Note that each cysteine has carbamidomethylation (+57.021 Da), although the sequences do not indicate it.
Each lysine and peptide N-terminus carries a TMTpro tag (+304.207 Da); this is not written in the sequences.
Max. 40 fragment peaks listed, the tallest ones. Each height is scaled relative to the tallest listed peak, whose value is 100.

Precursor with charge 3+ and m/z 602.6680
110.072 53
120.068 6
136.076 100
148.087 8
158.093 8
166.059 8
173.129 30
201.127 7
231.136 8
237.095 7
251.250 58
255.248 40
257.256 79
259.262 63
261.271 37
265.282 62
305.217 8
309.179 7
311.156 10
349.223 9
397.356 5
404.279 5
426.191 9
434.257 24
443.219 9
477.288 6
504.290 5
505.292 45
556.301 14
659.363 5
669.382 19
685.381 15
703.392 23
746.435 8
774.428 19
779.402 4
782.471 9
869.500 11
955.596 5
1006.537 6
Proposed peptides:
1. EAPTAYSLLIMHR [99%]
Elemental formula: C75[13C]7H133N19[15N]2O22S | Calculated monoisotopic mass: 1804.9830 Da | Intensity explained: 43% | Cleavages seen: 9 of 12 | Residues the ladder does not order: P3-T4, M11-R13
Labelled peaks:
110.072 53 immonium H
120.068 6 ?
136.076 100 immonium Y
148.087 8 ?
158.093 8 y1-NH3
166.059 8 ?
173.129 30 ?
201.127 7 ?
231.136 8 ?
237.095 7 ?
251.250 58 ?
255.248 40 ?
257.256 79 ?
259.262 63 ?
261.271 37 ?
265.282 62 ?
305.217 8 ?
309.179 7 ?
311.156 10 ?
349.223 9 ?
397.356 5 ?
404.279 5 ?
426.191 9 y3-NH3
434.257 24 b1
443.219 9 y3
477.288 6 ?
504.290 5 ?
505.292 45 b2
556.301 14 y4
659.363 5 ?
669.382 19 y5
685.381 15 b4-H2O
703.392 23 b4
746.435 8 a5
774.428 19 b5
779.402 4 ?
782.471 9 y6
869.500 11 y7
955.596 5 ?
1006.537 6 ?

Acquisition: The sample was prepared from Cricetulus griseus. Sample details: run type: fraction series; strain: CHO-K1 GS; material: cells; extract: tryptic peptides, high pH reversed-phase fraction; fraction: fraction 3. Protease: trypsin. The measurements were made on timsTOF Pro.